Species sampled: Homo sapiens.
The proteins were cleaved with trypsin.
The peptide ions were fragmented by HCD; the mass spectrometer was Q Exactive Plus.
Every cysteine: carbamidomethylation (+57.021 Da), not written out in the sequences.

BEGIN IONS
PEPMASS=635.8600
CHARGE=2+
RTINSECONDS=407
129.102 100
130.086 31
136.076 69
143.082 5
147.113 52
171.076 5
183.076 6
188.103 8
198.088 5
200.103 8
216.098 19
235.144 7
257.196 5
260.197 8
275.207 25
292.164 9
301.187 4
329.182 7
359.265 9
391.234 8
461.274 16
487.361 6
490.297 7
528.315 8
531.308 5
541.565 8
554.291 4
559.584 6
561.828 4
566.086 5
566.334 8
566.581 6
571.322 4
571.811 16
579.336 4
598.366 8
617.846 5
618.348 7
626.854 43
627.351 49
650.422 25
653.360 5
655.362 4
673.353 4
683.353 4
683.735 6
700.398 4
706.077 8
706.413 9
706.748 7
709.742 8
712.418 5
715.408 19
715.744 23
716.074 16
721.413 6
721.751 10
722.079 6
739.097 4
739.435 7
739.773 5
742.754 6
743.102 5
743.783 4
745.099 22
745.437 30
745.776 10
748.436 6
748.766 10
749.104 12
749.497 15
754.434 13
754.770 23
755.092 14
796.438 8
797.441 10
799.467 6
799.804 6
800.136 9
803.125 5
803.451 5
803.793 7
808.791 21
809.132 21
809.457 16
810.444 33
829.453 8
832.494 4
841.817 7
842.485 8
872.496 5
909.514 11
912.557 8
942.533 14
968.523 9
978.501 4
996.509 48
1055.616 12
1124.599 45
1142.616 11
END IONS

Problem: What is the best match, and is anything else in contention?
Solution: {"NTLIRPDGEKK": "99%"}

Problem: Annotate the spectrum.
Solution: y1-H2O (129.102), y1-NH3 (130.086), y1 (147.113), a2 (188.103), b2-H2O (198.088), b2 (216.098), y2-H2O (257.196), y2 (275.207), a3 (301.187), b3 (329.182), y4 (461.274), y9²⁺ (528.315), b10-NH3²⁺ (554.291), b5 (598.366), parent-H2O²⁺ (626.854), parent-NH3²⁺ (627.351), y6 (673.353), b7 (810.444), y7 (829.453), y8 (942.533), b9-H2O (978.501), b9 (996.509), y9 (1055.616), b10 (1124.599)